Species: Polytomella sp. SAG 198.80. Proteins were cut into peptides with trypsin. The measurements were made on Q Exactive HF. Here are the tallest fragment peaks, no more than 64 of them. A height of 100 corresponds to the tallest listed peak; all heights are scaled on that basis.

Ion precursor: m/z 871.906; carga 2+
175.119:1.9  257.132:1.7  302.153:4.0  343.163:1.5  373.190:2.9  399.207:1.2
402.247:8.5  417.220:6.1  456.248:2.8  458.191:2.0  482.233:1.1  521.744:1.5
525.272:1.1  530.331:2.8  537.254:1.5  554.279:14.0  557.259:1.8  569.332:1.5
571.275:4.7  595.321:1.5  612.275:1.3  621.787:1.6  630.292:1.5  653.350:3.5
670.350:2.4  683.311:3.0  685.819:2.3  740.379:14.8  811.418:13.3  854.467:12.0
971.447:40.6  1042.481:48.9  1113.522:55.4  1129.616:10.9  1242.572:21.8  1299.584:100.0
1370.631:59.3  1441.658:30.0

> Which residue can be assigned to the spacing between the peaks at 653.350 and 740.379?
The residue mass of serine (S) is 87.032, which matches the gap of 87.029.

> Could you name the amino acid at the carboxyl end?
Arginine, i.e. R.

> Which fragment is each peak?
mz,ion
175.119,y1
417.220,y4
554.279,y5
653.350,y6
740.379,y7
811.418,y8
971.447,y9
1042.481,y10
521.744,y10(2+)
1113.522,y11
557.259,y11(2+)
1242.572,y12
621.787,y12(2+)
1299.584,y13
1370.631,y14
685.819,y14(2+)
1441.658,y15
302.153,b3
373.190,b4
630.292,b7
399.207,y4-H2O
537.254,y5-NH3
612.275,b7-H2O

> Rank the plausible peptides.
GLMAAGEAAC[Carbamidomethyl]ASVHGANR
ID confidence: 0.99
Could also be: -

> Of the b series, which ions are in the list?
b3, b4 and b7.